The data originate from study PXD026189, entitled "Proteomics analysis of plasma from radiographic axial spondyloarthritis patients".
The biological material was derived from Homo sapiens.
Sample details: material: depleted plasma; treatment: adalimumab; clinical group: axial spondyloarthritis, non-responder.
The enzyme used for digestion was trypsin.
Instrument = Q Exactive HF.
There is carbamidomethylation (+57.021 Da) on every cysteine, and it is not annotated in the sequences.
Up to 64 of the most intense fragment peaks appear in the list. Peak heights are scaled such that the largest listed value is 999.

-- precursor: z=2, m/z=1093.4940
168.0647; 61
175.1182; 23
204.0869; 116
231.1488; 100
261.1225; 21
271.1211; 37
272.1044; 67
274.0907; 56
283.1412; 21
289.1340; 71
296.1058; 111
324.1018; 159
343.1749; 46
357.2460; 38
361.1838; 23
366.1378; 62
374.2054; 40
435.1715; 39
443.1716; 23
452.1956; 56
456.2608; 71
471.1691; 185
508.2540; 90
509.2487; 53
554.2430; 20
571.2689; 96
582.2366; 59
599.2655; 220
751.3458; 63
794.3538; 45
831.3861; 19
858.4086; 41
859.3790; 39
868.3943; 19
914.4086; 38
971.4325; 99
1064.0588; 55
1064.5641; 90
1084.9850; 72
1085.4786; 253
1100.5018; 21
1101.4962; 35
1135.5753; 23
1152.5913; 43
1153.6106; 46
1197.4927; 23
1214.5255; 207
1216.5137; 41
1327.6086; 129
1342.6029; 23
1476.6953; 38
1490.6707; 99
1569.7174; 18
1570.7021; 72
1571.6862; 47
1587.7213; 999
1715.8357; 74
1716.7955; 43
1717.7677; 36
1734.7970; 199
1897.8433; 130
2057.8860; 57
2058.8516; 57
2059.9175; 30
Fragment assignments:
175.1182 y1 +R
509.2487 y4 +NYG
751.3458 y6 +NQ
914.4086 y7 +Y
971.4325 y8 +G
1085.4786 y9 +N
1214.5255 y10 +E
1327.6086 y11 +L
1490.6707 y12 +Y
1587.7213 y13 +P
794.3538 y13²⁺
1734.7970 y14 +F
1897.8433 y15 +Y
2057.8860 y16 +C
289.1340 b2 +KC
452.1956 b3 +Y
599.2655 b4 +F
859.3790 b6 +PY
1101.4962 b8 +LE
1197.4927 y10-NH3
1569.7174 y13-H2O
1570.7021 y13-NH3
1716.7955 y14-H2O
1717.7677 y14-NH3
271.1211 b2-H2O
272.1044 b2-NH3
435.1715 b3-NH3
582.2366 b4-NH3
571.2689 a4
831.3861 a6
1084.9850 parent-NH3²⁺
261.1225 internal-PY
296.1058 internal-CY-CO
324.1018 internal-CY
374.2054 internal-PYL
471.1691 internal-CYF
Peptide: KCYFPYLENGYNQNYGR, near certain, 99%
Modified residues: only the fixed ones | Formula: C99H136N26O29S | Precursor mass error: +2.2 ppm | Explained intensity: 74% | Backbone bonds with an ion: 13 of 16 | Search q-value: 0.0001